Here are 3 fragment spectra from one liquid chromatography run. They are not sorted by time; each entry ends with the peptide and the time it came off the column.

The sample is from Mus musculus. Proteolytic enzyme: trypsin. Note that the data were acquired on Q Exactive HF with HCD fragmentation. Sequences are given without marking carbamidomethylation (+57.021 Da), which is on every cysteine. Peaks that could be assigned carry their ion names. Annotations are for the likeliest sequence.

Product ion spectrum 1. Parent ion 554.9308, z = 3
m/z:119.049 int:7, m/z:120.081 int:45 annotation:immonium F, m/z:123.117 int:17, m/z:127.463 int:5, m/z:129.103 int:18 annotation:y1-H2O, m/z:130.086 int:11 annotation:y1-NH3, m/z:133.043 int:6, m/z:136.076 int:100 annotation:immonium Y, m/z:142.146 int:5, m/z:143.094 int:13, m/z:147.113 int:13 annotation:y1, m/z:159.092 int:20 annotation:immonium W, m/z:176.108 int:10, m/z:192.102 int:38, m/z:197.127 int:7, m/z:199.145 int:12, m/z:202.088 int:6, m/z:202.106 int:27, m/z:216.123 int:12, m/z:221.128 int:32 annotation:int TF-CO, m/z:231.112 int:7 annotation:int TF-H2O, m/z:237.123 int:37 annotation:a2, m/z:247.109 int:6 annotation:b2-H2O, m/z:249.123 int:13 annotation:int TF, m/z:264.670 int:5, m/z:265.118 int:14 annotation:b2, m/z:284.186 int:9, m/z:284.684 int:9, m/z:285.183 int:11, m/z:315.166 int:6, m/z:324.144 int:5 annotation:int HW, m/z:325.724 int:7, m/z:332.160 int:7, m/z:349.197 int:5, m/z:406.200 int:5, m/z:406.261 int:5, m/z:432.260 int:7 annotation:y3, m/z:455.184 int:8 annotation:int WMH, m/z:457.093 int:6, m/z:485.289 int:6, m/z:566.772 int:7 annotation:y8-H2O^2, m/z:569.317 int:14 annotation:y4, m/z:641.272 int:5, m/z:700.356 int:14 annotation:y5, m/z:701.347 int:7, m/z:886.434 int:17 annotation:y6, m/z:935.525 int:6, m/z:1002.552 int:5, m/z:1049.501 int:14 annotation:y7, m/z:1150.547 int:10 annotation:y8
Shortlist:
1. YTFTTYWMHWVK (prob. 99%)
Recorded at 74.4 min

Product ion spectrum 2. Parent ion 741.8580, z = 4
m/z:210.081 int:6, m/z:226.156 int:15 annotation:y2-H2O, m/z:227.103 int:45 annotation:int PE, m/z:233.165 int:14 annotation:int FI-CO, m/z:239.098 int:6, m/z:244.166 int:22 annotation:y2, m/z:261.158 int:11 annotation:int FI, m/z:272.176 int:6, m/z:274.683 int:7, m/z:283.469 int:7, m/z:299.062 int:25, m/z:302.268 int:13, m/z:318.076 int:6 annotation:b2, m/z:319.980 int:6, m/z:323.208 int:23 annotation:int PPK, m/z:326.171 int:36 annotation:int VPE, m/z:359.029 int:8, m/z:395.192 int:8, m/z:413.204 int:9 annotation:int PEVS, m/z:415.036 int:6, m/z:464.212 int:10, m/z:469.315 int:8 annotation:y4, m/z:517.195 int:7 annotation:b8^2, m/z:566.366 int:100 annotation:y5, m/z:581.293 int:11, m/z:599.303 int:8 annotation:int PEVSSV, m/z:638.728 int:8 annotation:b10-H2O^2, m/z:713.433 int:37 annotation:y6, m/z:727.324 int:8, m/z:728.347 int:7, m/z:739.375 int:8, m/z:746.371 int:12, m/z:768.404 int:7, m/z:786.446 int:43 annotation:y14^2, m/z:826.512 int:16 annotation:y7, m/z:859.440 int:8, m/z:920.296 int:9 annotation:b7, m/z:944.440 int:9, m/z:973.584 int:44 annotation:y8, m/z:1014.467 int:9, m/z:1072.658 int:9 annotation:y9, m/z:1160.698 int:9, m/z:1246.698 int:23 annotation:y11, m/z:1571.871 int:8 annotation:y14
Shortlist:
1. (+42.01)-DCGCKPCICTVPEVSSVFIFPPKPK (prob. 85%)
Recorded at 82.7 min

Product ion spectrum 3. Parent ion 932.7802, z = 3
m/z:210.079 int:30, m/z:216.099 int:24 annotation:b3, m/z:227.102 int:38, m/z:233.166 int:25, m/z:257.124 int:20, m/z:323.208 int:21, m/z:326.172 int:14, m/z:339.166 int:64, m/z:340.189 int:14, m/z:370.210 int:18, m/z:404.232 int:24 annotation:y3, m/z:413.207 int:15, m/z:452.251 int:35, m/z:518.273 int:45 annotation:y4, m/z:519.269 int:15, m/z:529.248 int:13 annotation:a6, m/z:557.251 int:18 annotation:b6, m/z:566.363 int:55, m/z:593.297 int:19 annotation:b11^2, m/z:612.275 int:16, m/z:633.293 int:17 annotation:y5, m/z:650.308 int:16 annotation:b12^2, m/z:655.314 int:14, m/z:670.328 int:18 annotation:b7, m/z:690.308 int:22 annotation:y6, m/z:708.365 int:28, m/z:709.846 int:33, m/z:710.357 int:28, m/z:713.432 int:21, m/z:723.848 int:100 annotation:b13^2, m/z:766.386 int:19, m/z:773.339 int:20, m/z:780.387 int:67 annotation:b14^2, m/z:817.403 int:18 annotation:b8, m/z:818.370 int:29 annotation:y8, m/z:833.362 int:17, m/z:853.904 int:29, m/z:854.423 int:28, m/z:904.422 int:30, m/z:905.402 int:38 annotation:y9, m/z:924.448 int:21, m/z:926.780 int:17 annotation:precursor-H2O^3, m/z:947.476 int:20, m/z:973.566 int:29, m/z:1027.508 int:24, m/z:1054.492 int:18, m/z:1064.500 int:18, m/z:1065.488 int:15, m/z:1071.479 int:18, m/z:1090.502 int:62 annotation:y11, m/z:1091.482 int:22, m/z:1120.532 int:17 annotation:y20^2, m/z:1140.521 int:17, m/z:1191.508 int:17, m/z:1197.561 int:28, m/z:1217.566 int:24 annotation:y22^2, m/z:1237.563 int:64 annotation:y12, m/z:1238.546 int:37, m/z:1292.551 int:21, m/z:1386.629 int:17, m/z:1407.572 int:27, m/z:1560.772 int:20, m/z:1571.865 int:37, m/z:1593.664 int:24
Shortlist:
1. SGAFGHLFRPDNFIFGQSGAGN(+0.98)NWAK (prob. 90%)
2. SGAFGHLFRPDNFIFGQSGAGNN(+0.98)WAK (prob. 10%)
The doubt is over which residue is modified.
Recorded at 74.9 min